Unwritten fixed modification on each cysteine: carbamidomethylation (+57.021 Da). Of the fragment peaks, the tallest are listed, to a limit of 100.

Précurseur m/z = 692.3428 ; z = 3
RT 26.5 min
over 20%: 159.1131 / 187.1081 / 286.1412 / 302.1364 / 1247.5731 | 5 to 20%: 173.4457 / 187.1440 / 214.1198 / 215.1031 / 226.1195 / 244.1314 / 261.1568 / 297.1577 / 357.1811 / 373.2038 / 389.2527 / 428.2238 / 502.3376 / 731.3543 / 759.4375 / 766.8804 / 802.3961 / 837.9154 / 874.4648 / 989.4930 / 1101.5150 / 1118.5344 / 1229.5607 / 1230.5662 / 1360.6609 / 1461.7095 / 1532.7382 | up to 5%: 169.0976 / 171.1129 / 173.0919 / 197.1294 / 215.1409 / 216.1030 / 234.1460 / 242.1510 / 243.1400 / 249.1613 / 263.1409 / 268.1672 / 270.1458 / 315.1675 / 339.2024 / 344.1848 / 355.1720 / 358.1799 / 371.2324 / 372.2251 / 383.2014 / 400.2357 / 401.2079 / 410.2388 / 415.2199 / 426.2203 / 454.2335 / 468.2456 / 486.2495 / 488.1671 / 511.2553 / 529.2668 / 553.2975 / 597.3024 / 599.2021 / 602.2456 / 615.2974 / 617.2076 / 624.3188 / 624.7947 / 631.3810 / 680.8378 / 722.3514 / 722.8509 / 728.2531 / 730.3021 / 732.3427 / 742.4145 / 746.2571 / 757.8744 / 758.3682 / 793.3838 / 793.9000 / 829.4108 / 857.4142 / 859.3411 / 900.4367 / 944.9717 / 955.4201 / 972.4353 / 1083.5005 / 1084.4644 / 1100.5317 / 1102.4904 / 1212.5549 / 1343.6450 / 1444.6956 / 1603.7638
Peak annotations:
261.1568,y2
389.2527,y3
502.3376,y4
631.3810,y5
759.4375,y6
874.4648,y7
989.4930,y8
1118.5344,y9
1247.5731,y10
1360.6609,y11
680.8378,y11++
1461.7095,y12
731.3543,y12++
1532.7382,y13
766.8804,y13++
1603.7638,y14
802.3961,y14++
837.9154,y15++
944.9717,y17++
187.1081,b2
302.1364,b3
401.2079,b4
244.1314,y2-NH3
372.2251,y3-NH3
742.4145,y6-NH3
486.2495,y8-H2O++
1100.5317,y9-H2O
1101.5150,y9-NH3
1229.5607,y10-H2O
1230.5662,y10-NH3
615.2974,y10-H2O++
1343.6450,y11-NH3
1444.6956,y12-NH3
722.3514,y12-H2O++
722.8509,y12-NH3++
757.8744,y13-H2O++
758.3682,y13-NH3++
793.3838,y14-H2O++
829.4108,y15-NH3++
169.0976,b2-H2O
454.2335,b5-H2O
159.1131,a2
171.1129,int(VA)
173.0919,int(AT)
187.1440,int(TL-CO)
197.1294,int(TL-H2O)
214.1198,int(AAA)
215.1031,int(VD)
215.1409,int(TL)
242.1510,int(VAA)
286.1412,int(DVA)
315.1675,int(AAAT)
344.1848,int(TLE)
371.2324,int(ELK)
415.2199,int(ATLE)
488.1671,int(EDDQ)
Shortlist: {"SVDVAAATLEEDDQELKNK": "99%"}
Mods: none | Formula: C86H143N23O36 | Calculated monoisotopic mass: 2074.0066 Da | Precursor mass error: -0.0 ppm | Cleavages seen: 16 of 18 | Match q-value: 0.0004 | From protein: Electron transfer flavoprotein FAD-binding domain protein (etfA, D5RDU7) | Residues: 64-82 | Measured neutral mass: 2074.007 Da | Order not shown by the fragments: S1-V2, N18-K19

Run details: The sample comes from Fusobacterium nucleatum subsp. nucleatum ATCC 23726. The sample: strain: ATCC 23726. The protease here was trypsin. Instrument: Orbitrap Fusion, HCD.